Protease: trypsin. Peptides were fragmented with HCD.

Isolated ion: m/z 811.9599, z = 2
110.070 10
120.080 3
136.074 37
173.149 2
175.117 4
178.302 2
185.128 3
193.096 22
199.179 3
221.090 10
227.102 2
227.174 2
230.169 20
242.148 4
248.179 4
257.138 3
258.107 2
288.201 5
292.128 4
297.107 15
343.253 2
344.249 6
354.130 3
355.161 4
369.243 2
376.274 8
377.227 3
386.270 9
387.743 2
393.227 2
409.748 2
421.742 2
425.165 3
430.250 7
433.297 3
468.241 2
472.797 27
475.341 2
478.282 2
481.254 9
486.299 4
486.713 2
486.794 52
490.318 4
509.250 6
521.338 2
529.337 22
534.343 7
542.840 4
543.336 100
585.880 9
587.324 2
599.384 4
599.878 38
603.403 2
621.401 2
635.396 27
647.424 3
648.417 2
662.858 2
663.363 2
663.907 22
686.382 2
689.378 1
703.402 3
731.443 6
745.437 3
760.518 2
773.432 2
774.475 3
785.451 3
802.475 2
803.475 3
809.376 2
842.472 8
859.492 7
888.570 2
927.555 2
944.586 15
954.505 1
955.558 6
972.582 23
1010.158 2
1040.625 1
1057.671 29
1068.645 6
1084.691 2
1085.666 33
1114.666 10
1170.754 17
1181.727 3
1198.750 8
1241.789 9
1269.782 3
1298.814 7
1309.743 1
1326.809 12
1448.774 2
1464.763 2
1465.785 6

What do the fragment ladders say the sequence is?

Neutral precursor mass: 1621.905 Da, from m/z 811.9599 at charge 2+.

y ions, from the C-terminus, starting at water plus a proton (19.018):
y2 297.107: +278.089 = a gap (could be D + Y, or F + M, or M + M(+15.99), in either order)
y3 354.130: +57.023 = G
y4 425.165: +71.035 = A
Step from the last y ion to MH+: 1197.75 = residues not identified by this step

b series, read from the N-terminus, beginning at a proton (1.007):
b1 386.270: +385.263 = R with the terminal +229.16
b 703.402: +317.132 = a gap (could be M + W, in either order)
b 802.475: +99.073 = V
b 859.492: +57.017 = G
b 972.582: +113.090 = L/I
b 1085.666: +113.084 = L/I
b 1198.750: +113.084 = L/I
b 1269.782: +71.032 = A
b 1326.809: +57.027 = G
From the last b ion up to MH+ less water: 278.09 = a gap (could be D + Y, or F + M, or M + M(+15.99), in either order)

That gives [TMT6plex]-R<gap 317.132>VGLLLAG<gap 278.089>; these steps do not settle the rest. Leu and Ile weigh the same, so both are written L.

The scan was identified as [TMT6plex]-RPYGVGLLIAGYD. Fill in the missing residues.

- PYG: calculated 317.138, observed 317.132
- YD: calculated 278.090, observed 278.089
Calculated mass 1621.903 Da; observed 1621.905 Da.

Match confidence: confident
Fragment assignments: immonium Y at 136.074 | internal IA at 185.128 | internal YG-CO at 193.096 | internal LL-CO at 199.179 | internal YG at 221.090 | internal LL at 227.174 | intact tag at 230.169 | internal IAG at 242.148 | internal AGY at 292.128 | y2 at 297.107 | y3 at 354.130 | b1 at 386.270 | b6-NH3^2 at 421.742 | y4 at 425.165 | b6^2 at 430.250 | b7-NH3^2 at 478.282 | b7^2 at 486.794 | b8^2 at 543.336 | b9^2 at 599.878 | b10^2 at 635.396 | b11^2 at 663.907 | b4-NH3 at 686.382 | b4 at 703.402 | b12^2 at 745.437 | a5 at 774.475 | b5-NH3 at 785.451 | b5 at 802.475 | b6-NH3 at 842.472 | b6 at 859.492 | a7 at 944.586 | b7-NH3 at 955.558 | b7 at 972.582 | a8 at 1057.671 | b8-NH3 at 1068.645 | b8 at 1085.666 | a9 at 1170.754 | b9-NH3 at 1181.727 | b9 at 1198.750 | a10 at 1241.789 | b10 at 1269.782 | a11 at 1298.814 | b11 at 1326.809